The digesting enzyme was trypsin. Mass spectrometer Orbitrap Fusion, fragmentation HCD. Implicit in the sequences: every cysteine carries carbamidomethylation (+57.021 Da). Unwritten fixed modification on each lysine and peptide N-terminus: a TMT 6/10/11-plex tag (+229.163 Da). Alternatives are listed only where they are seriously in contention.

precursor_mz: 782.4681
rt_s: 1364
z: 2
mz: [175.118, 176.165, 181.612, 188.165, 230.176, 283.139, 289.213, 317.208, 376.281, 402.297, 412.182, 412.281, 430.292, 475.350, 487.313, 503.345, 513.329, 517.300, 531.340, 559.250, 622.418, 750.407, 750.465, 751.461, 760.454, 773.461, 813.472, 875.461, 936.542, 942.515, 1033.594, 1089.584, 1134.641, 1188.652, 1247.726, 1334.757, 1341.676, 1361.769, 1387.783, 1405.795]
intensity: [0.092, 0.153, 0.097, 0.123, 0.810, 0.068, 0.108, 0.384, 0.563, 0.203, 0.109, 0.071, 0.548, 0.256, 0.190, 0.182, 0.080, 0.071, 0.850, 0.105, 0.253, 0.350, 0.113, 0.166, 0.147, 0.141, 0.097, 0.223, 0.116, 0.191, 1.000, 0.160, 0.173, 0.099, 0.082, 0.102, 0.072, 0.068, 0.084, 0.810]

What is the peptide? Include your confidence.
SLTPGQEFVK
Certainty: 99%

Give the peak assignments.
289.213 = a1, 317.208 = b1, 376.281 = y1, 402.297 = a2, 412.281 = b2-H2O, 430.292 = b2, 475.350 = y2, 503.345 = a3, 513.329 = b3-H2O, 517.300 = y7++, 531.340 = b3, 559.250 = internal-PGQEF, 622.418 = y3, 751.461 = y4, 773.461 = prec-H2O++, 813.472 = b6, 936.542 = y6, 942.515 = b7, 1033.594 = y7, 1089.584 = b8, 1134.641 = y8, 1188.652 = b9, 1247.726 = y9